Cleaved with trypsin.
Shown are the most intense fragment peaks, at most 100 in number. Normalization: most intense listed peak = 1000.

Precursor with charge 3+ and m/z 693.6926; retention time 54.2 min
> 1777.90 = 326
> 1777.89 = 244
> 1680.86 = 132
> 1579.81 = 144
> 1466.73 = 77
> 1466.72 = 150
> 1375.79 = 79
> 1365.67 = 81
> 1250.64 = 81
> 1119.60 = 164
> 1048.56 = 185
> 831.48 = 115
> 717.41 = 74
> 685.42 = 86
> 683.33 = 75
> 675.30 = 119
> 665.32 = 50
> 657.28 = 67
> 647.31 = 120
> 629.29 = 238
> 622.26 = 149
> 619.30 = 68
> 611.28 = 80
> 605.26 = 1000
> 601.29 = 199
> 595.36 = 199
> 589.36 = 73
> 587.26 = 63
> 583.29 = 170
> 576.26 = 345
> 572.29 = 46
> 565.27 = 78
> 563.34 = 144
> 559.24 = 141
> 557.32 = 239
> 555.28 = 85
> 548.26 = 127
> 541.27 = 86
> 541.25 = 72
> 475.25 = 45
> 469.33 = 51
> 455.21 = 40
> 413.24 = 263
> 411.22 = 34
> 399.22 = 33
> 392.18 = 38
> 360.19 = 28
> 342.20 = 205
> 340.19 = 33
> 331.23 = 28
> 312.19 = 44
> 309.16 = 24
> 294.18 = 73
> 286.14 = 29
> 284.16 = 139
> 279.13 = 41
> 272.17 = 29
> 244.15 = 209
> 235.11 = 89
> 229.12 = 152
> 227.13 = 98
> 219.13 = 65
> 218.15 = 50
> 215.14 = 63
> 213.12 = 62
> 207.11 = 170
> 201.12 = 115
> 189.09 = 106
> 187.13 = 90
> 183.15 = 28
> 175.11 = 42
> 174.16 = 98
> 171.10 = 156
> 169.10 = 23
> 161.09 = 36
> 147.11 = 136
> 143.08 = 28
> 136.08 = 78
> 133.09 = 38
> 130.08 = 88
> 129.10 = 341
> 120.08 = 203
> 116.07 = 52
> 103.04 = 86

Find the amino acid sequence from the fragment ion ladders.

The precursor ion at m/z 693.6926 carries charge 3+, so its neutral mass is 2078.056 Da.

y ladder, starting at 19.018 for water plus a proton, read from the C-terminus:
y1 147.11: +128.09 = K
y2 218.15: +71.04 = A
y3 331.23: +113.08 = L/I
y5 557.32: +226.09 = possibly E + P (order not shown)
y6 685.42: +128.10 = K
y? 1048.56: +363.14 = a gap, not read here
y? 1119.60: +71.04 = A
y? 1250.64: +131.04 = M
y? 1365.67: +115.03 = D
y? 1466.72: +101.05 = T
y? 1579.81: +113.09 = L/I
y? 1680.86: +101.05 = T
y? 1777.90: +97.04 = P
Spacing between the final y ion and MH+: 301.16 = a gap, not read here

The b ladder begins at 1.007 (a proton) and is read from the N-terminus:
b2 189.09: +188.08 = possibly S + T (order not shown)
b4 399.22: +210.13 = possibly L/I + P (order not shown)

The complement of y 1777.90 lies 113.08 from b 189.09: L/I

Reading, N- to C-terminus: [gap 188.08]LPTLTDMA[gap 363.14]K[gap 226.09]LAK (unresolved stretches are given as masses). Leu and Ile weigh the same, so both are written L.

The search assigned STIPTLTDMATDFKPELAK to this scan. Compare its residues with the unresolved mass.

188.08 = ST (calculated 188.080)
363.14 = TDF (calculated 363.143)
226.09 = PE (calculated 226.095)
Total: 2078.061 Da calculated, 2078.056 Da from the precursor.

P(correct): 99%
Matched peaks:
mz,ion
147.11,y1
218.15,y2
331.23,y3
557.32,y5
685.42,y6
1048.56,y9
1119.60,y10
1250.64,y11
1365.67,y12
683.33,y12++
1466.72,y13
1579.81,y14
1680.86,y15
1777.90,y16
189.09,b2
399.22,b4
129.10,y1-H2O
201.12,y2-NH3
284.16,b3-H2O
161.09,a2
294.18,internal-TIP-H2O
312.19,internal-TIP
340.19,internal-PEL
411.22,internal-PELA
413.24,internal-TIPT
120.08,immonium F